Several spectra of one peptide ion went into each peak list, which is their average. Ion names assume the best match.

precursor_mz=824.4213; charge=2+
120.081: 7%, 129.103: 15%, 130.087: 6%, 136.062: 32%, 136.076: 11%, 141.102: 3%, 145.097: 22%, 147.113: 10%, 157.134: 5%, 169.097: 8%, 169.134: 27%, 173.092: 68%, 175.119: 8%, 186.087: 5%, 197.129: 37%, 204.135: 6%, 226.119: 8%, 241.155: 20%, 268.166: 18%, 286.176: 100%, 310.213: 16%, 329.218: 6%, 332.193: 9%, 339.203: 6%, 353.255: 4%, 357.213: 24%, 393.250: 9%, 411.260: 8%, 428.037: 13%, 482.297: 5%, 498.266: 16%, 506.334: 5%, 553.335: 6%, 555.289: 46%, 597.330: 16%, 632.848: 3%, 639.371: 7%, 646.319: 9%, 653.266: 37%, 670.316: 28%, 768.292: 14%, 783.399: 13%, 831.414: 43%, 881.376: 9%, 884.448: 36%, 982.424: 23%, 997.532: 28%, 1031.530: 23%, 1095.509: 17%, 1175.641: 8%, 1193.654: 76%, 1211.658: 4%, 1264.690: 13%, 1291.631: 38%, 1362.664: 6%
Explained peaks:
147.113: y1 +K
204.135: y2 +G
332.193: y4 +GA
653.266: y7 +GPS[Phospho]
768.292: y8 +D
881.376: y9 +I
982.424: y10 +T
1095.509: y11 +I
1291.631: y13 +PV
646.319: y13++
1362.664: y14 +A
173.092: b2 +TA
286.176: b3 +I
357.213: b4 +A
553.335: b6 +PV
129.103: y1-H2O
130.087: y1-NH3
498.266: y6-H3PO4
555.289: y7-H3PO4
670.316: y8-H3PO4
783.399: y9-H3PO4
884.448: y10-H3PO4
997.532: y11-H3PO4
1193.654: y13-H3PO4
597.330: y13-H3PO4++
1264.690: y14-H3PO4
632.848: y14-H3PO4++
268.166: b3-H2O
339.203: b4-H2O
145.097: a2
329.218: a4
141.102: internal AP-CO
169.097: internal AP
169.134: internal PV-CO
186.087: internal GAG
197.129: internal PV
310.213: internal PVI
411.260: internal PVIT
639.371: internal PVITID
Match: TAIAPVITIDGPS[Phospho]GAGK (high, 99%)
Formula: C69H119N18O26P
Calculated mass: 1646.8281 Da
Intensity explained: 80%
Source protein: Cytidylate kinase (cmk, P0A6I0)
Position in protein: 2-18
Species: Escherichia coli
Residues the ladder does not order: T1-A2, P5-V6, G11-S13, G14-A15

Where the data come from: The sample was sourced from Escherichia coli. How were the ions fragmented? By HCD.